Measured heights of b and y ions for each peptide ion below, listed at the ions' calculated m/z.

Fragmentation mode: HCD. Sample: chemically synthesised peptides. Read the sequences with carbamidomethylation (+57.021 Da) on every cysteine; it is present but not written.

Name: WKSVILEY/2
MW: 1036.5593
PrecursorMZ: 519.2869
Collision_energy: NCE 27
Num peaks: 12
182.0812 100 y1
311.1237 11 y2
315.1815 4 b2
364.2287 1 b6(2+)
402.2136 2 b3
424.2078 3 y3
428.7500 3 b7(2+)
501.2820 5 b4
614.3661 21 b5
727.4501 23 b6
851.4873 3 y7
856.4927 39 b7

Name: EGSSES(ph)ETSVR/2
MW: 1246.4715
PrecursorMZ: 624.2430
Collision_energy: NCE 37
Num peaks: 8
175.1190 87 y1
187.0713 25 b2
274.1874 27 y2
361.2194 64 y3
462.2671 100 y4
591.3097 54 y5
758.3080 26 y6
974.3826 11 y8

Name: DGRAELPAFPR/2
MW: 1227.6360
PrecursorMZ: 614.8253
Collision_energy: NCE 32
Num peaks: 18
173.0557 1 b2
175.1190 5 y1
272.1717 5 y2
329.1568 6 b3
370.1903 2 b7(2+)
419.2401 2 y3
490.2773 1 y4
528.8011 2 y9(2+)
529.2365 7 b5
557.3118 100 y10(2+)
587.3300 22 y5
642.3206 4 b6
700.4141 11 y6
810.4105 10 b8
829.4567 6 y7
900.4938 12 y8
957.4789 15 b9
1054.5316 2 b10

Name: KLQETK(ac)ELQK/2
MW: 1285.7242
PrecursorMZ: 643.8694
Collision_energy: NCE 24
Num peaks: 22
147.1128 41 y1
242.1863 24 b2
275.1714 27 y2
370.2449 18 b3
388.2554 31 y3
450.2453 19 b7(2+)
499.2875 22 b4
506.7873 4 b8(2+)
517.2980 12 y4
523.2798 22 y8(2+)
570.8166 9 b9(2+)
579.8219 29 y9(2+)
600.3351 10 b5
687.4036 19 y5
770.4407 13 b6
788.4512 44 y6
899.4833 49 b7
917.4938 51 y7
1012.5673 49 b8
1045.5524 100 y8
1140.6259 45 b9
1158.6365 87 y9

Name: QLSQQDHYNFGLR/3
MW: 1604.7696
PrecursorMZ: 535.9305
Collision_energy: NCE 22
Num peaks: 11
242.1499 9 b2
345.2245 9 y3
453.7327 4 y7(2+)
492.2929 9 y4
511.2462 30 y8(2+)
575.2755 39 y9(2+)
631.2834 13 b10(2+)
639.3047 13 y10(2+)
682.8207 100 y11(2+)
739.3628 9 y12(2+)
769.3992 4 y6

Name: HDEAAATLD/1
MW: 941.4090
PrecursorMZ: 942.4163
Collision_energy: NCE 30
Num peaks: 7
253.0931 73 b2
382.1357 31 b3
453.1729 70 b4
524.2100 100 b5
595.2471 72 b6
696.2947 48 b7
809.3788 19 b8

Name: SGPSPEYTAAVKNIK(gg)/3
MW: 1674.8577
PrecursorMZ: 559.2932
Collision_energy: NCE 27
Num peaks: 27
145.0608 15 b2
242.1135 11 b3
261.1557 31 y1
329.1456 15 b4
358.2267 4 y5(2+)
374.2398 8 y2
393.7452 8 y6(2+)
429.2638 5 y7(2+)
479.7876 3 y8(2+)
488.2827 9 y3
555.2409 8 b6
616.3777 27 y4
625.8406 3 y10(2+)
674.3670 100 y11(2+)
708.3619 5 b14(2+)
715.4461 26 y5
717.8830 24 y12(2+)
766.4094 29 y13(2+)
786.4832 31 y6
794.9201 3 y14(2+)
819.3519 7 b8
857.5203 22 y7
890.3890 6 b9
958.5680 10 y8
961.4261 6 b10
1060.4945 2 b11
1121.6313 8 y9